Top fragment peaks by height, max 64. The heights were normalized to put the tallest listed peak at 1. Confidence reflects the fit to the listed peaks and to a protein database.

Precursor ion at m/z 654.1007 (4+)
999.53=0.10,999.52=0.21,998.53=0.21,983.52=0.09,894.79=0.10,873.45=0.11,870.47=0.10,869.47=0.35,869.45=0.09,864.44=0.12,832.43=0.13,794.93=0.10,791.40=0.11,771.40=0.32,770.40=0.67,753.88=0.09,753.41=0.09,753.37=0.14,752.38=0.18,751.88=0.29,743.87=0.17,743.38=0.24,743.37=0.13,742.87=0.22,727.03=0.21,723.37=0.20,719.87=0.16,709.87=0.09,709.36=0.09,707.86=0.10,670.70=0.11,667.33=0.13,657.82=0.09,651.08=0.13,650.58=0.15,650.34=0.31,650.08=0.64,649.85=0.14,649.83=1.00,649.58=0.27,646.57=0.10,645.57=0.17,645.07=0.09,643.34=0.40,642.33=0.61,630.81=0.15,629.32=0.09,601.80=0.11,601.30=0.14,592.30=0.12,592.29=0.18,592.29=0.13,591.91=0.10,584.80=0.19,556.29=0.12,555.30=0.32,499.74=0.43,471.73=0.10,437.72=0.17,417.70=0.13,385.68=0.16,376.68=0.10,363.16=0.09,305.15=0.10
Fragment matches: 305.15 [y3 +TGK]; 555.30 [y5 +HI]; 642.33 [y6 +S]; 770.40 [y7 +Q]; 869.47 [y8 +V]; 998.53 [y9 +E]; 499.74 [y9^2]; 601.30 [b11^2]; 723.37 [b13^2 +ML]; 751.88 [b14^2 +G]; 649.83 [p-18^4]; 556.29 [y5 isotope]; 771.40 [y7 isotope]; 870.47 [y8 isotope]
Top candidate: EIKNGRLAM(ox)TAMLGLEVQSHITGK
How sure: tentative
Could also be: EIKNGRLAM(ox)TAMLGLEVQSHLTGK [tentative]
Mass alone cannot separate the I and L versions.
Neutral mass: 2612.374 Da

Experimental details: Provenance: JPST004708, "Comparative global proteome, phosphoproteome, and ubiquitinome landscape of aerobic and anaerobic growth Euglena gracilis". The sample was obtained from Euglena gracilis. The sample: strain: NIES-48; material: cells; treatment: aerobic; medium: nitrogen-free modified Cramer-Myers medium pH 3.5; extract: K-epsilon-GG ubiquitin remnant peptide enrichment; method: timsTOF HT, 60 min gradient, DDA. Digestion: trypsin. Fragments were measured at unit resolution, so match them within 0.5 m/z.